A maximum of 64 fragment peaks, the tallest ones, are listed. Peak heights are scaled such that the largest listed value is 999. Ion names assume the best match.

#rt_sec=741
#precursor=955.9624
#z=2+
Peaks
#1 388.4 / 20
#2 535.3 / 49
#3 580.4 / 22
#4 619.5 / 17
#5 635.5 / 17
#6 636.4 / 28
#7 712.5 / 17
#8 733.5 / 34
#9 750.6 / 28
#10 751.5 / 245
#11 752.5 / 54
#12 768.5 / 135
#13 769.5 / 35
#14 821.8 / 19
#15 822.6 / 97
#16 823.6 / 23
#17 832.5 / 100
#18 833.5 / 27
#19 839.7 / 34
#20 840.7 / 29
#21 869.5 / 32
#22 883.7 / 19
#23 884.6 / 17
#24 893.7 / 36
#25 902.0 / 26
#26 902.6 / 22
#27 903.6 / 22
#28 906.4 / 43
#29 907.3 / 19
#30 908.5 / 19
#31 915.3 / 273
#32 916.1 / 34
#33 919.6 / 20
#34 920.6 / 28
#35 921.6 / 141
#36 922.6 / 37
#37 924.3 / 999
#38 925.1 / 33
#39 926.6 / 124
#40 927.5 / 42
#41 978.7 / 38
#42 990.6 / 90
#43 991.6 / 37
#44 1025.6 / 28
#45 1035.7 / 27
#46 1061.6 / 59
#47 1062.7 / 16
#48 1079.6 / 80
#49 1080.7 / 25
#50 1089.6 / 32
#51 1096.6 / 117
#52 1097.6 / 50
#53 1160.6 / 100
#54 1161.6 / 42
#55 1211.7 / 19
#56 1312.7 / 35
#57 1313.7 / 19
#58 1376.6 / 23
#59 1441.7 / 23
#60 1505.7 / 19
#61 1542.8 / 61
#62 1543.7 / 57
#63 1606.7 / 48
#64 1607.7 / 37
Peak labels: 751.5 [b4], 921.6 [b6], 832.5 [y7], 1160.6 [y11], 822.6 [b5], 990.6 [y9], 1079.6 [b8], 1061.6 [b8-H2O], 752.5 [b4 13C], 535.3 [b2], 1161.6 [y11 13C], 978.7 [b7], 922.6 [b6 13C], 991.6 [y9 13C], 893.7 [a6], 733.5 [b4-H2O], 1089.6 [y10], 636.4 [b3], 833.5 [y7 13C], 1080.7 [b8 13C], 823.6 [b5 13C], 1376.6 [y13]
Leading candidate: (itraq8)-TETDAVGTPQNNGM(ox)R
P(correct): 99%
Mods: an iTRAQ 8-plex tag on the N-terminus and oxidation on M14 | Mass error: -0.2 ppm | Bond coverage: 7 of 14 | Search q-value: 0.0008 | Source protein: Rac GTPase-activating protein 1 (Racgap1, B2GV02)

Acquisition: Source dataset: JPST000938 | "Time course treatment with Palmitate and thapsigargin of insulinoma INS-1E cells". Sample source (organism): Rattus rattus. Cleaved with trypsin. Peptides were fragmented with CID and the spectra were recorded on LTQ Orbitrap Velos. The fragment scans are low resolution (about ±0.5 m/z).